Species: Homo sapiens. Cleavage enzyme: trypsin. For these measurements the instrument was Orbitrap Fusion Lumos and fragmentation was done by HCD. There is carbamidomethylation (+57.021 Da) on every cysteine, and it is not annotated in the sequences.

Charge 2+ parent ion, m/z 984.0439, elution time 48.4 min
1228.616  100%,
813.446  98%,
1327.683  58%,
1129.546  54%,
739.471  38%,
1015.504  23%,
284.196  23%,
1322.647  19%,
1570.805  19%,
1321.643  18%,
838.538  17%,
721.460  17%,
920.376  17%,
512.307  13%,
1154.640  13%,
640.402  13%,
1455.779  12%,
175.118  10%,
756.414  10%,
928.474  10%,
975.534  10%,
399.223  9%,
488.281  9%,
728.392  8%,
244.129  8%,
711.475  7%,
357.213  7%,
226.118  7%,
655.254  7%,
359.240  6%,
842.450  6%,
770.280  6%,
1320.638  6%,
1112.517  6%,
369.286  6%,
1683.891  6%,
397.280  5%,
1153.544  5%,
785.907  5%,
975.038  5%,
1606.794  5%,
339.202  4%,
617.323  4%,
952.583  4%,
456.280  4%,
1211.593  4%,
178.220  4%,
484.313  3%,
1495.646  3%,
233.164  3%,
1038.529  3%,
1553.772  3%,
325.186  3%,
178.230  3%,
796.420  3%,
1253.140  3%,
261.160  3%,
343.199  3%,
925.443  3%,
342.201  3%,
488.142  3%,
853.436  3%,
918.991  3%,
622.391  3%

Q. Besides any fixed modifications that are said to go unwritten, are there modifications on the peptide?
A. Modifications to report: none.

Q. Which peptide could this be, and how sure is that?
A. LGILDKVVNSDPVEEAIR
Posterior probability: 0.99

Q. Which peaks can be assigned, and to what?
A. 175.12 = y1+; 359.24 = y3+; 488.28 = y4+; 617.32 = y5+; 813.45 = y7+; 928.47 = y8+; 1015.50 = y9+; 1129.55 = y10+; 1228.62 = y11+; 1327.68 = y12+; 1455.78 = y13+; 728.39 = y13++; 1570.81 = y14+; 785.91 = y14++; 1683.89 = y15+; 842.45 = y15++; 284.20 = b3+; 397.28 = b4+; 512.31 = b5+; 640.40 = b6+; 739.47 = b7+; 838.54 = b8+; 952.58 = b9+; 1154.64 = b11+; 796.42 = y7-NH3+; 1112.52 = y10-NH3+; 1211.59 = y11-NH3+; 1553.77 = y14-NH3+; 918.99 = y17-NH3++; 622.39 = b6-H2O+; 721.46 = b7-H2O+; 369.29 = a4+; 484.31 = a5+; 711.48 = a7+; 975.04 = p-H2O++; 975.53 = p-NH3++; 244.13 = DK internal; 342.20 = ILD internal; 343.20 = DKV internal; 357.21 = LDK internal; 399.22 = GILD internal; 456.28 = LDKV internal

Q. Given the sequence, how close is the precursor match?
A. Using the theoretical m/z of 984.0440, one obtains an error of -0.1 ppm.

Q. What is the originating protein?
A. Peroxisomal bifunctional enzyme (EHHADH, Q08426), residues 166 to 183.

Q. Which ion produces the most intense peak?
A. m/z 1228.616 = y11+; the last 11 residues (VNSDPVEEAIR), charge 1+.

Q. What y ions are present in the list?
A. y1, y3, y4, y5, y7, y8, y9, y10, y11, y12, y13, y14 and y15.